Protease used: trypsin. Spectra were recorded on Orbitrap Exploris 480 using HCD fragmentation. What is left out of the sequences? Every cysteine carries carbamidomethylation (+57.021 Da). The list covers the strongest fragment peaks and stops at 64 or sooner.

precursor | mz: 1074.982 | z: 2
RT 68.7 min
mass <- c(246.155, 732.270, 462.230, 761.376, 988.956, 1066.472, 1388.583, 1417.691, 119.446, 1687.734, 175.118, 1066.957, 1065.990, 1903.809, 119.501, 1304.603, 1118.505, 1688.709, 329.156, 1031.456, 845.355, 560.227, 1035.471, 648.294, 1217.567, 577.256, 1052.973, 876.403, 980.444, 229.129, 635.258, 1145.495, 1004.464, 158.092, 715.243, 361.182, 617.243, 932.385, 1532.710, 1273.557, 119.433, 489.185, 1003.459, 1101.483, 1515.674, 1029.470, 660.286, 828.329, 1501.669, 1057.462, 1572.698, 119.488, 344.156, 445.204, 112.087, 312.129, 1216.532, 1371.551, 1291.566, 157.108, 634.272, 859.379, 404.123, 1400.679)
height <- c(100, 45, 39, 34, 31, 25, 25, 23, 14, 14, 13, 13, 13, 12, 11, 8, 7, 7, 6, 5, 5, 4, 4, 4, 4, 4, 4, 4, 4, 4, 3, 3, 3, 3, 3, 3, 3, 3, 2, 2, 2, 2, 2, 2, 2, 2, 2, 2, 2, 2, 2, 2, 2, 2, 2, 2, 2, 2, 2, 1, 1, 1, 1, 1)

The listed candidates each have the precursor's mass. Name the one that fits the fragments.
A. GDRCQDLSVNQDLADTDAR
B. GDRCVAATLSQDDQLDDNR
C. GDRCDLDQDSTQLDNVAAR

A, namely GDRCQDLSVNQDLADTDAR. Matched ions (b and y): 29 for A, 4 for B and 6 for C.

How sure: 0.99
Interpreted peaks: 175.118: y1, 246.155: y2, 361.182: y3, 462.230: y4, 577.256: y5, 648.294: y6, 761.376: y7, 876.403: y8, 1004.464: y9, 1118.505: y10, 1217.567: y11, 1304.603: y12, 1417.691: y13, 1532.710: y14, 988.956: y17++, 329.156: b3, 489.185: b4, 617.243: b5, 732.270: b6, 845.355: b7, 932.385: b8, 1031.456: b9, 1145.495: b10, 1273.557: b11, 1388.583: b12, 1501.669: b13, 1572.698: b14, 1687.734: b15, 1903.809: b17, 157.108: y1-H2O, 158.092: y1-NH3, 229.129: y2-NH3, 344.156: y3-NH3, 445.204: y4-NH3, 560.227: y5-NH3, 859.379: y8-NH3, 1101.483: y10-NH3, 1515.674: y14-NH3, 980.444: y17-NH3++, 312.129: b3-NH3, 715.243: b6-NH3, 828.329: b7-NH3, 1371.551: b12-NH3, 1003.459: a9, 1066.472: parent-NH3++, 404.123: CQD internal, 112.087: R-NH3 immonium